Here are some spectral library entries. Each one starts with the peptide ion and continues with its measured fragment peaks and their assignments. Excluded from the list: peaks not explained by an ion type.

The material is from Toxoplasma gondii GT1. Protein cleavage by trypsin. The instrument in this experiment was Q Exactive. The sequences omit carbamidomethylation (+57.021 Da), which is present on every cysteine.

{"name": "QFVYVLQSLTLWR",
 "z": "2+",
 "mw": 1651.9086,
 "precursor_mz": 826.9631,
 "data": [[120.0808, 45, "immonium F"], [136.0754, 56, "immonium Y"], [158.0929, 5, "y1-NH3+"], [159.0917, 10, "immonium W"], [173.1296, 5, "int(SL-CO)"], [175.1189, 25, "y1+"], [185.1653, 6, "int(VL-CO)"], [201.1234, 7, "int(SL)"], [213.1599, 8, "int(VL)"], [235.1435, 11, "int(VY-CO)"], [242.1498, 10, "int(LQ)"], [247.1444, 4, "int(FV)"], [248.1384, 39, "a2+"], [258.1242, 29, "b2-H2O+"], [259.1058, 4, "b2-NH3+"], [263.1391, 12, "int(VY)"], [276.1336, 42, "b2+"], [344.1681, 5, "y2-NH3+"], [357.1911, 22, "b3-H2O+"], [358.1718, 26, "b3-NH3+"], [361.1964, 10, "y2+"], [362.2043, 4, "int(VYV)"], [375.2029, 47, "b3+"], [410.2092, 5, "int(FVY)"], [474.2804, 12, "y3+"], [510.2715, 4, "a4+"], [520.2528, 13, "b4-H2O+"], [521.2418, 25, "b4-NH3+"], [538.2625, 11, "b4+"], [575.3313, 21, "y4+"], [619.3210, 12, "b5-H2O+"], [620.3004, 15, "b5-NH3+"], [688.4108, 11, "y5+"], [775.4444, 42, "y6+"], [817.9584, 20, "precursor-H2O++"], [818.4481, 13, "precursor-NH3++"], [885.4877, 8, "y7-H2O+"], [903.5038, 57, "y7+"], [1016.5857, 100, "y8+"], [1115.6531, 51, "y9+"], [1278.7211, 79, "y10+"], [1377.7841, 42, "y11+"]]}
Confidence: confident

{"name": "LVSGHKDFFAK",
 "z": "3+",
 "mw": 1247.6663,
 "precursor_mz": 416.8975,
 "data": [[110.0717, 54, "immonium H"], [120.0809, 58, "immonium F"], [129.1024, 98, "y1-H2O+"], [130.0865, 40, "y1-NH3+"], [147.1129, 52, "y1+"], [183.1126, 10, "y3++"], [185.1648, 91, "a2+"], [200.1395, 6, "y2-H2O+"], [201.1237, 16, "y2-NH3+"], [213.1590, 12, "b2+"], [218.1506, 21, "y2+"], [264.1075, 13, "int(SGH-H2O)"], [282.1196, 15, "int(SGH)"], [365.2207, 6, "y3+"], [381.1862, 6, "int(HKD)"], [446.7379, 31, "y7++"], [475.2480, 14, "y8++"], [476.2606, 19, "b5-H2O+"], [509.7569, 7, "y9-H2O++"], [512.2892, 18, "y4+"], [518.7647, 100, "y9++"], [559.2922, 10, "y10-H2O++"], [568.2978, 24, "y10++"], [609.3012, 8, "y5-H2O+"], [627.3111, 21, "y5+"], [755.4123, 27, "y6+"]]}
Confidence: confident